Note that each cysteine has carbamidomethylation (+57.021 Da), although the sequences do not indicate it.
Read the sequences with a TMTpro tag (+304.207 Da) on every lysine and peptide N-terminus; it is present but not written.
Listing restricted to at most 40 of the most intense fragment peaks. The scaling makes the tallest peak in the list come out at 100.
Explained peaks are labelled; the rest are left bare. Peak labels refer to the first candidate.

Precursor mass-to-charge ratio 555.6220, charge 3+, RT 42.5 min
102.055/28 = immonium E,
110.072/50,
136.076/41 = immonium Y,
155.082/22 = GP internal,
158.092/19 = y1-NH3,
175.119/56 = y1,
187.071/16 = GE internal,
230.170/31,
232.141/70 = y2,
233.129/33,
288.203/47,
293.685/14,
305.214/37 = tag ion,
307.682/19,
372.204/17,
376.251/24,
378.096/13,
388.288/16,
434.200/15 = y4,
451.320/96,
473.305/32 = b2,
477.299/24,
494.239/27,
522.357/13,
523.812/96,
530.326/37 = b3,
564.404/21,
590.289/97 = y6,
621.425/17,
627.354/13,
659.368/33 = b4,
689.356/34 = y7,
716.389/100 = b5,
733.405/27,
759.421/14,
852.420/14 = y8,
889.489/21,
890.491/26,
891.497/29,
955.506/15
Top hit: PAGEGPYVGVSDGR (0.99)
Formula: C66[13C]7H114N18[15N]2O24; Monoisotopic mass: 1663.8490 Da; Precursor mass error: -2.9 ppm; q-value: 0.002; Specificity: one end was not made by the enzyme; Residues whose order the peaks leave open: P1-A2, G9-V10, S11-D12

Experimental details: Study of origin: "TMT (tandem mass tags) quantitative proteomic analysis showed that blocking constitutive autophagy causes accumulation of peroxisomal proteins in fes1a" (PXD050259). Sample: Arabidopsis thaliana. Recorded for this sample: material: seedlings; medium: MS solid medium. Digestion of the proteins employed trypsin. Mass spectrometer: Q Exactive HF. Fragmentation method: HCD.